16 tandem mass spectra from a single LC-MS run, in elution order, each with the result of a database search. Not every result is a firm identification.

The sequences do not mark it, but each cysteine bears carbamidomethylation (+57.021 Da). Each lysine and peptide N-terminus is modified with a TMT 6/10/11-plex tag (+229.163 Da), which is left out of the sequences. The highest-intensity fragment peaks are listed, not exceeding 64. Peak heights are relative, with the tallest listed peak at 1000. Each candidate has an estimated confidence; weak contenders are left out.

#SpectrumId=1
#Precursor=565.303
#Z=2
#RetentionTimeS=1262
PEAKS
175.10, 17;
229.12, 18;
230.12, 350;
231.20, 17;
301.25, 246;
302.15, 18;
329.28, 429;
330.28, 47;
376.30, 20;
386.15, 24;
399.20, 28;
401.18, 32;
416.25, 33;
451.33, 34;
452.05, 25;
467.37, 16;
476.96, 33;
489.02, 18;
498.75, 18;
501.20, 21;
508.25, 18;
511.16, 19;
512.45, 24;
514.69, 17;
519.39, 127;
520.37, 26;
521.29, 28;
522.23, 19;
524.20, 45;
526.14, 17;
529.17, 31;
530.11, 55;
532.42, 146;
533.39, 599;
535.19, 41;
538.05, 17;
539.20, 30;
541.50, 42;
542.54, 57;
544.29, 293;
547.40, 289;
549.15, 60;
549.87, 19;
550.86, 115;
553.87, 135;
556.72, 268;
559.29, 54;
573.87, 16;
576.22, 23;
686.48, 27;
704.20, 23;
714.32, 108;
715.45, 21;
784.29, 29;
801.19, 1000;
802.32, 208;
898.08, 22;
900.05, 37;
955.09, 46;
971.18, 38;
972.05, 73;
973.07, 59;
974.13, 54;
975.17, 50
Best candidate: VPQCPSGR 85%; other 15%
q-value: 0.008
Species: Homo sapiens
Precursor neutral mass: 1128.591 Da
Fragment ions: 301.25 -> a1 | 329.28 -> b1 | 401.18 -> y7^2 | 416.25 -> y4 | 576.22 -> y5 | 704.20 -> y6 | 714.32 -> b4 | 715.45 -> b4 isotope | 784.29 -> y7-17 | 801.19 -> y7 | 802.32 -> y7 isotope

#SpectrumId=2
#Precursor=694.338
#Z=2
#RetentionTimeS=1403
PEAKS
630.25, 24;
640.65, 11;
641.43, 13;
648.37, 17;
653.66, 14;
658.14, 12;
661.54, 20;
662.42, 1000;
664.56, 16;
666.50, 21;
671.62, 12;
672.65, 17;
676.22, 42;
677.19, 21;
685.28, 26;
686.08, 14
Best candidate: CGASYAQVM[Oxidation]R 60%; other 40%
Precursor neutral mass: 1386.661 Da
Fragment ions: 685.28 -> precursor-18^2

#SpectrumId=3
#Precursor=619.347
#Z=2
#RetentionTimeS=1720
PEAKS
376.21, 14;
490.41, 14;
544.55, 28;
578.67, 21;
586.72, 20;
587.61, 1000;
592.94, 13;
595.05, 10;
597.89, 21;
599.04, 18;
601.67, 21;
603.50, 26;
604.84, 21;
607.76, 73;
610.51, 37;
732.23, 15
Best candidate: M[Oxidation]EEAVGK 70%; other 30%
Precursor neutral mass: 1236.679 Da
Fragment ions: 376.21 -> y1 | 603.50 -> y4 | 610.51 -> precursor-18^2

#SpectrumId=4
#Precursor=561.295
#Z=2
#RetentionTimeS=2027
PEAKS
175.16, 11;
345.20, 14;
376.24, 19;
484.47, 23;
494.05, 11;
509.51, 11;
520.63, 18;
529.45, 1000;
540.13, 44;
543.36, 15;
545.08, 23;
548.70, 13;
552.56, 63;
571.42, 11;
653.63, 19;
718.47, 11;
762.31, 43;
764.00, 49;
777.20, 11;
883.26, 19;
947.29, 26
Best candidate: DLLM[Oxidation]NDR 90%
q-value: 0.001
Precursor neutral mass: 1120.575 Da
Fragment ions: 175.16 -> y1 | 345.20 -> b1 | 543.36 -> a3 | 552.56 -> precursor-18^2 | 571.42 -> b3 | 947.29 -> b6

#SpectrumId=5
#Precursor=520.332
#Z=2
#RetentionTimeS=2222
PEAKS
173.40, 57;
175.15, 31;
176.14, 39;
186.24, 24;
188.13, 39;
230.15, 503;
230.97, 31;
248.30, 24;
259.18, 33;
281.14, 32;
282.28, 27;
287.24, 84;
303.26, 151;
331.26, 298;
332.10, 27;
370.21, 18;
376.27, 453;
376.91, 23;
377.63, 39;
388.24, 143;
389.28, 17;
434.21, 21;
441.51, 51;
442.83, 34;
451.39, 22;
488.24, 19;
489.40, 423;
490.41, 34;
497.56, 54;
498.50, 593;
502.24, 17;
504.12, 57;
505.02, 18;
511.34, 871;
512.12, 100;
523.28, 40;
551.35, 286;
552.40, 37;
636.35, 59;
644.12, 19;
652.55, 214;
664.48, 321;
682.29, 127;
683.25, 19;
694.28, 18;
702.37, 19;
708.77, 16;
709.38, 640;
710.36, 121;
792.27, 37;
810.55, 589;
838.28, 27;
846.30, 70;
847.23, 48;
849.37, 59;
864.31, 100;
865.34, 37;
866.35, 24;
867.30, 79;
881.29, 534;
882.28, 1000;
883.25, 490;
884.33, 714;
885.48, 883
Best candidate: no reliable match
Precursor neutral mass: 1038.649 Da

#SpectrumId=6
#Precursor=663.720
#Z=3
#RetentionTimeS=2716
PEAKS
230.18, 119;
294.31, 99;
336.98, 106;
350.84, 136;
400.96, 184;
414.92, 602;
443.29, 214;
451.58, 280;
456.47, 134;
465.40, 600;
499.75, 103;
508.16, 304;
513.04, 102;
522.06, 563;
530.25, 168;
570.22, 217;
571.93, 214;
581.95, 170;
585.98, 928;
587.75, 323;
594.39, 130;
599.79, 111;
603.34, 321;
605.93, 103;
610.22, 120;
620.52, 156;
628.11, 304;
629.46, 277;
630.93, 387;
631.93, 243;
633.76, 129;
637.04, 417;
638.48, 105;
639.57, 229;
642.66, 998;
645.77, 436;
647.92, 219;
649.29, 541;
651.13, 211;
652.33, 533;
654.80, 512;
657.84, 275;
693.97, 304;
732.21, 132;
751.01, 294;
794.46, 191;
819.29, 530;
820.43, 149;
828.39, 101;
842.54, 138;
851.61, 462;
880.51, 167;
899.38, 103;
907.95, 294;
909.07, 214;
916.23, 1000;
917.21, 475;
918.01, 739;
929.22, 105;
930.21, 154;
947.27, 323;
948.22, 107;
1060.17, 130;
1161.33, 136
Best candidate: KLQTLQSENSNLR 99%
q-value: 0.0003
Species: Homo sapiens
Precursor neutral mass: 1988.138 Da
Fragment ions: 294.31 -> b1^2 | 350.84 -> b2^2 | 414.92 -> b3^2 | 465.40 -> b4^2 or y8-18^2 | 522.06 -> b5^2 | 585.98 -> b6^2 | 603.34 -> y5 | 620.52 -> b7-18^2 | 629.46 -> b7^2 | 645.77 -> y11^2 | 657.84 -> precursor-18^3 | 693.97 -> b8^2 | 732.21 -> y6 | 751.01 -> b9^2 | 794.46 -> b10^2 | 819.29 -> y7 | 820.43 -> y7 isotope | 828.39 -> b3 | 842.54 -> b11-18^2 | 851.61 -> b11^2 | 907.95 -> b12^2 | 947.27 -> y8 | 948.22 -> y8 isotope

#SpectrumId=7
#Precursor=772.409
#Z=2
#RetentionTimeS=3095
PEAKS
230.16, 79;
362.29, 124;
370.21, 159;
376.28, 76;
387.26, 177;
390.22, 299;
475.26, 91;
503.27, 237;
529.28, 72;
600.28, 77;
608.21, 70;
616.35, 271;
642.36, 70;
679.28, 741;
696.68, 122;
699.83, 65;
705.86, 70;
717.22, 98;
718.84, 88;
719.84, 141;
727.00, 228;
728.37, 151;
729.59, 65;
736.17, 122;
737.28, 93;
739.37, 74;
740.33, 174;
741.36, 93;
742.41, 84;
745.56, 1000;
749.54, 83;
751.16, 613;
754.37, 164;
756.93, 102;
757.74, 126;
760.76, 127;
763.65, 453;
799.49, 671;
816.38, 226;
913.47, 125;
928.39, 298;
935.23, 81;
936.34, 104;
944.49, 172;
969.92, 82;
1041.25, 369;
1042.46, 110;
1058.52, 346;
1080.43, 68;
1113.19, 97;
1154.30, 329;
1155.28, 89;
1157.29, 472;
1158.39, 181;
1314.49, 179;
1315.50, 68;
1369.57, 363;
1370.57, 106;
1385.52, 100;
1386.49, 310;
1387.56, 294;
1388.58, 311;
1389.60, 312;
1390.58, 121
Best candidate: CILEAQNVPDR 99%
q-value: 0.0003
Species: Homo sapiens
Precursor neutral mass: 1542.803 Da
Fragment ions: 362.29 -> a1 | 370.21 -> y3-17 | 387.26 -> y3 | 390.22 -> b1 | 475.26 -> a2 | 503.27 -> b2 | 600.28 -> y5 | 616.35 -> b3 | 728.37 -> y6 | 745.56 -> b4 | 763.65 -> precursor-18^2 | 799.49 -> y7 | 816.38 -> b5 | 928.39 -> y8 | 944.49 -> b6 | 1041.25 -> y9 | 1058.52 -> b7 | 1154.30 -> y10 | 1155.28 -> y10 isotope | 1369.57 -> b10 | 1370.57 -> b10 isotope

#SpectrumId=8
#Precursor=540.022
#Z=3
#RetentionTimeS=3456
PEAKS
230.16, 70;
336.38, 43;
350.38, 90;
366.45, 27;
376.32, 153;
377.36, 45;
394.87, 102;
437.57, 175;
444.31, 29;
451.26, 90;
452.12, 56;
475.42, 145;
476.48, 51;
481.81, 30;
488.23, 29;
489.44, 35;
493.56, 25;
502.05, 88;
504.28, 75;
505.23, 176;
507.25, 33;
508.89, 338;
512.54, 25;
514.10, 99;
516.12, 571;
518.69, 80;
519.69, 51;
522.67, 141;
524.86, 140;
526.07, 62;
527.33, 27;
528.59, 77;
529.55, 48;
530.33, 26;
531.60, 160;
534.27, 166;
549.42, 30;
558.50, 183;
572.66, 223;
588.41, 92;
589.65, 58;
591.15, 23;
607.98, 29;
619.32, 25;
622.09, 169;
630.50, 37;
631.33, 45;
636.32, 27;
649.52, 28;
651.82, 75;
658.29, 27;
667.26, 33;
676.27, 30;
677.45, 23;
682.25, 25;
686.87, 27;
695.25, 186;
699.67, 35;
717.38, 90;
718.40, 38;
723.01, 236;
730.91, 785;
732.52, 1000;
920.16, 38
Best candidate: SKGGIEIVK 99%
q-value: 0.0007
Species: Homo sapiens
Precursor neutral mass: 1617.044 Da
Fragment ions: 350.38 -> y4-18^2 | 376.32 -> y1 | 377.36 -> y1 isotope | 394.87 -> b4^2 | 444.31 -> y6^2 | 451.26 -> b5^2 | 475.42 -> y2 | 476.48 -> y2 isotope | 516.12 -> b6^2 | 534.27 -> precursor-18^3 | 572.66 -> b7^2 | 588.41 -> y3 | 622.09 -> b8^2 | 717.38 -> y4 | 718.40 -> y4 isotope

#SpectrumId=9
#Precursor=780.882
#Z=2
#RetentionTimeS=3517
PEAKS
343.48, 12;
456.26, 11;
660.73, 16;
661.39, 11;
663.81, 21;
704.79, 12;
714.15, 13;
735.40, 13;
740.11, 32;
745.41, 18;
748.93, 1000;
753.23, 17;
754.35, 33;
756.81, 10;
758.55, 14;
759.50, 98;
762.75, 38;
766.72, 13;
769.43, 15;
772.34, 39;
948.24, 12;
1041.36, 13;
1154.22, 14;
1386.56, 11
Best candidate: LLSNM[Oxidation]MCQYR 75%; LLSNMM[Oxidation]CQYR 15%
The fragments leave the site open.
Species: Homo sapiens
Precursor neutral mass: 1559.749 Da
Fragment ions under the best match: 740.11 -> y5-17 | 1386.56 -> b9

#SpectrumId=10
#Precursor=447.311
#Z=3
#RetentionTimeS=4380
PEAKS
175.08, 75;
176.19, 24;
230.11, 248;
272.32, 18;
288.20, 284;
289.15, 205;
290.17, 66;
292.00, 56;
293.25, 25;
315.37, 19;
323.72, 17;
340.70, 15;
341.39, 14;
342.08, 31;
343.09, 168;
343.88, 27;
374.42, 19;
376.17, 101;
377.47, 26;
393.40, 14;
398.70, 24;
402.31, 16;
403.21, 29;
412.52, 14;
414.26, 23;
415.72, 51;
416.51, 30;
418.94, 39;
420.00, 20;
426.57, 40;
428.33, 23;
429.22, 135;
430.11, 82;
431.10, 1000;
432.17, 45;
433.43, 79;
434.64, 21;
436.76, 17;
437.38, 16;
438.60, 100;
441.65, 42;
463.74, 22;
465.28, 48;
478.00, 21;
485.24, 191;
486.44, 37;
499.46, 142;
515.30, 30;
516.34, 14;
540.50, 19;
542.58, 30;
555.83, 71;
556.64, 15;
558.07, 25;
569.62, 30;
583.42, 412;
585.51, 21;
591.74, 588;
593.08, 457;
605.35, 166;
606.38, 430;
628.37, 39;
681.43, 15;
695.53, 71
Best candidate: LAAPLLKR 90%
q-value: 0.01
Species: Homo sapiens
Precursor neutral mass: 1338.911 Da
Fragment ions: 175.08 -> y1 | 343.09 -> b1 | 414.26 -> b2 | 428.33 -> y5^2 | 463.74 -> y6^2 | 485.24 -> b3 | 499.46 -> y7^2 | 583.42 -> b7^2 | 695.53 -> b5

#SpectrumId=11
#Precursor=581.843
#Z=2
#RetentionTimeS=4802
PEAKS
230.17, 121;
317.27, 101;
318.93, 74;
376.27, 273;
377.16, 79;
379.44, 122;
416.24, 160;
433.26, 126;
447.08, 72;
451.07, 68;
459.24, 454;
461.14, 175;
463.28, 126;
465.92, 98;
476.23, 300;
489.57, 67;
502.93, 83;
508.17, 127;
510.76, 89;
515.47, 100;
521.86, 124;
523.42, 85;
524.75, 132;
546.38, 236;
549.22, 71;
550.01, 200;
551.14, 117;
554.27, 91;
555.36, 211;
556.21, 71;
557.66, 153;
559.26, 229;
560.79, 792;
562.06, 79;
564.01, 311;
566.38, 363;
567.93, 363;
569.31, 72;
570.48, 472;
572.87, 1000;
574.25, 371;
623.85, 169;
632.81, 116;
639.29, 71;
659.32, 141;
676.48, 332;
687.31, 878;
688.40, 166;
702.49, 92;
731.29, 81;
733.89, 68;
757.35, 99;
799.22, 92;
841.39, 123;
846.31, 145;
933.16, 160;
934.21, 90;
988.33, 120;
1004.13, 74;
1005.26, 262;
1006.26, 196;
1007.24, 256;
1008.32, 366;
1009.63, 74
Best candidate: SGSLLPGFR 99%
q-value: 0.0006
Species: Homo sapiens
Precursor neutral mass: 1161.671 Da
Fragment ions: 317.27 -> b1 | 433.26 -> a3 | 461.14 -> b3 | 476.23 -> y4 | 572.87 -> precursor-18^2 | 574.25 -> b4 | 687.31 -> b5 | 688.40 -> b5 isotope | 702.49 -> y6 | 841.39 -> b7 | 846.31 -> y8 | 988.33 -> b8

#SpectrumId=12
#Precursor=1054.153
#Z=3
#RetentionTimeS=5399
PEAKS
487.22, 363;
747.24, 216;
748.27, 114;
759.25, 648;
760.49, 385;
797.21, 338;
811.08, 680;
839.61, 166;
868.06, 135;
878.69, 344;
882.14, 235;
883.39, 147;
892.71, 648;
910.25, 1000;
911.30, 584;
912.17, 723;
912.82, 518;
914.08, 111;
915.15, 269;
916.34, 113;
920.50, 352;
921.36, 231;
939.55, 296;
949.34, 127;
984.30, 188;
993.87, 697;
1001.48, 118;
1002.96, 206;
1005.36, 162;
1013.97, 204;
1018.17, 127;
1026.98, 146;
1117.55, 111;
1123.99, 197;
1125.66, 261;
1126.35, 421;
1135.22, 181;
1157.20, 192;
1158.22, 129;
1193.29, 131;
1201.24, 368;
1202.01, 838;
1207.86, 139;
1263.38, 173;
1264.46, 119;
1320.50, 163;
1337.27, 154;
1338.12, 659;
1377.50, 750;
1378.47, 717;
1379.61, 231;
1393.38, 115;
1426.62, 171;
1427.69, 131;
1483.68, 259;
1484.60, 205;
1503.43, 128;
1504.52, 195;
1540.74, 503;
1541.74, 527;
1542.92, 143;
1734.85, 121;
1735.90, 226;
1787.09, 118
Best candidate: QEPYYPQQYGHYGYNQRPPYGYY 99%
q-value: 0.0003
Precursor neutral mass: 3159.437 Da
Fragment ions: 487.22 -> b2 | 747.24 -> b4 | 748.27 -> b4 isotope | 759.25 -> y6 | 811.08 -> b11^2 | 839.61 -> y13^2 | 868.06 -> y14^2 | 883.39 -> b12-18^2 | 892.71 -> b12^2 | 910.25 -> b5 | 911.30 -> b5 isotope | 939.55 -> b21^3 | 949.34 -> y15^2 | 1117.55 -> b7-18 or y18-17^2 | 1123.99 -> b16^2 | 1126.35 -> y18^2 | 1202.01 -> b17^2 | 1207.86 -> y19^2 | 1263.38 -> b8 | 1264.46 -> b8 isotope | 1320.50 -> y10 | 1377.50 -> y11 | 1378.47 -> y11 isotope | 1426.62 -> b9 | 1427.69 -> b9 isotope | 1483.68 -> b10 | 1484.60 -> b10 isotope | 1540.74 -> y12 | 1541.74 -> y12 isotope | 1734.85 -> y14

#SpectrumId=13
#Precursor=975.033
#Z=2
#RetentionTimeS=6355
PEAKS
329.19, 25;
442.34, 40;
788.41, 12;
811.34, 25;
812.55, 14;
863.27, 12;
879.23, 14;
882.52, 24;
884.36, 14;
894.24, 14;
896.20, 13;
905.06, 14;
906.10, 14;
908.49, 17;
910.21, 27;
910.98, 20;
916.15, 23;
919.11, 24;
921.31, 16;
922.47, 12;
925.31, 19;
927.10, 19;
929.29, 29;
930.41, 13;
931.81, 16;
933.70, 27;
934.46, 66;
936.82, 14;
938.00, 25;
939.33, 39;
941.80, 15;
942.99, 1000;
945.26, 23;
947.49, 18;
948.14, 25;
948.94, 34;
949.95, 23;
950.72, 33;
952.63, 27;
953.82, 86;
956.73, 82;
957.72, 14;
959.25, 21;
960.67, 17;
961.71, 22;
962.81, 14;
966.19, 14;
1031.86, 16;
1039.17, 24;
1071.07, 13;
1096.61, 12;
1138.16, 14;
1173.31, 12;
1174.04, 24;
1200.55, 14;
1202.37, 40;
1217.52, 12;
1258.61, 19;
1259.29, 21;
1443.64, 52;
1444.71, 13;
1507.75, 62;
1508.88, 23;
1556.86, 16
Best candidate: VLPSNAVWM[Oxidation]ENSK 90%
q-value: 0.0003
Species: Homo sapiens
Precursor neutral mass: 1948.051 Da
Fragment ions: 329.19 -> b1 | 442.34 -> b2 | 811.34 -> b6 | 882.52 -> a7 | 1507.75 -> y11 | 1508.88 -> y11 isotope

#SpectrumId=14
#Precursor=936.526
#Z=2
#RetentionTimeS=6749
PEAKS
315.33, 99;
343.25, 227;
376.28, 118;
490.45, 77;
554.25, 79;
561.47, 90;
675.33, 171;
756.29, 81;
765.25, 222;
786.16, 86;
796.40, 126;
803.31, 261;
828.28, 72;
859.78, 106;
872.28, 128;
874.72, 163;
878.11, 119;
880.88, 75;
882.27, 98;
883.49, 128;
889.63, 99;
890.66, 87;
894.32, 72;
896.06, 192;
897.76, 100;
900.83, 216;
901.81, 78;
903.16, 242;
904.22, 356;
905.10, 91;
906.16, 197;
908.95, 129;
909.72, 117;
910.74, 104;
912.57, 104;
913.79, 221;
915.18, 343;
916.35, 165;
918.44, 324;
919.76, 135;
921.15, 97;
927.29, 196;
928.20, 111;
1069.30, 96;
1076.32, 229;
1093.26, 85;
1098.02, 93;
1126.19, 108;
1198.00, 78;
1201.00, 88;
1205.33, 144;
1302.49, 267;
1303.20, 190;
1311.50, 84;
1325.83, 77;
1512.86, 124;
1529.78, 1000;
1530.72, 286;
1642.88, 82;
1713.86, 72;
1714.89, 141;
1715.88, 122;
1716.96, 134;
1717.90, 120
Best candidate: LPNLECIQNANK 99%
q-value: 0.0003
Species: Homo sapiens
Precursor neutral mass: 1871.037 Da
Fragment ions: 343.25 -> b1 | 376.28 -> y1 | 490.45 -> y2 | 554.25 -> b3 | 561.47 -> y3 | 675.33 -> y4 | 765.25 -> y11^2 | 796.40 -> b5 | 803.31 -> y5 | 927.29 -> precursor-18^2 | 1069.30 -> b7 | 1076.32 -> y7 | 1205.33 -> y8 | 1311.50 -> b9 | 1529.78 -> y11 | 1530.72 -> y11 isotope

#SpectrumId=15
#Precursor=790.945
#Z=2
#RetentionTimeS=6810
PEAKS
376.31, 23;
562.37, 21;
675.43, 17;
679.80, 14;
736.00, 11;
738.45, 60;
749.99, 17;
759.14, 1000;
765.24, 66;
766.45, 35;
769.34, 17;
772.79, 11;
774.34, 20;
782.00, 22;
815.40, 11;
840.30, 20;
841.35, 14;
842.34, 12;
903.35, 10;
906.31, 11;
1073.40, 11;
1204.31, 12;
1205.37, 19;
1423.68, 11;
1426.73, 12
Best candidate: M[Oxidation]MGLEVLGEK 80%; MM[Oxidation]GLEVLGEK 10%
The fragments leave the site open.
Species: Homo sapiens
Precursor neutral mass: 1579.875 Da
Fragment ions under the best match: 376.31 -> y1 | 562.37 -> y3 | 782.00 -> precursor-18^2 | 906.31 -> b6

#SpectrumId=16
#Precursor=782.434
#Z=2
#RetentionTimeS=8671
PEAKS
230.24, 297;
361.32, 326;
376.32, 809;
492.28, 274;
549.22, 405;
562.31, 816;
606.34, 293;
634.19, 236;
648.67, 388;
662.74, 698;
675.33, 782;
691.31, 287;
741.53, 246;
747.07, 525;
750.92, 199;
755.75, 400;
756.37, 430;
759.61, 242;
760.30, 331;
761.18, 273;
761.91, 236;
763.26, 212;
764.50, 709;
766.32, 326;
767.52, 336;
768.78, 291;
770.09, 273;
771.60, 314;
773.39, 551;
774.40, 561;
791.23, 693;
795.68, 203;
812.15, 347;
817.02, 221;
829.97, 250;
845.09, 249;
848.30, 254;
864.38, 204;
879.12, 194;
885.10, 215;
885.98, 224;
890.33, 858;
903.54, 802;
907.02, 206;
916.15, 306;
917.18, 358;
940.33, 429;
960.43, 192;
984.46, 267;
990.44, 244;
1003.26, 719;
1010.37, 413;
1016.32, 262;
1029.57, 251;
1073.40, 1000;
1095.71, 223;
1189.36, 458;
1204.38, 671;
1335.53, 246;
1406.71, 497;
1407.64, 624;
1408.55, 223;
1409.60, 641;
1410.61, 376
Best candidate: IGWVCDLDK 90%
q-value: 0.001
Species: Homo sapiens
Precursor neutral mass: 1562.853 Da
Fragment ions: 376.32 -> y1 | 773.39 -> precursor-18^2 | 960.43 -> b6 | 1073.40 -> b7

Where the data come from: The biological source of the sample is Homo sapiens. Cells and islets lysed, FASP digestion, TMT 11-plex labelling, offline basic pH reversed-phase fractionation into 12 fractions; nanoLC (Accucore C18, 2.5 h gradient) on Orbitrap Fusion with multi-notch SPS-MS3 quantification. Recorded for this sample: run type: fraction series; material: hiPSC-derived pancreatic endocrine cells and adult pancreatic islets (mixed in TMT pool); extract: basic pH reversed-phase peptide fraction. The protein sample was treated with trypsin for digestion. For these measurements the instrument was Orbitrap Fusion and fragmentation was done by CID. MS2 resolution: low (0.5 m/z tolerance).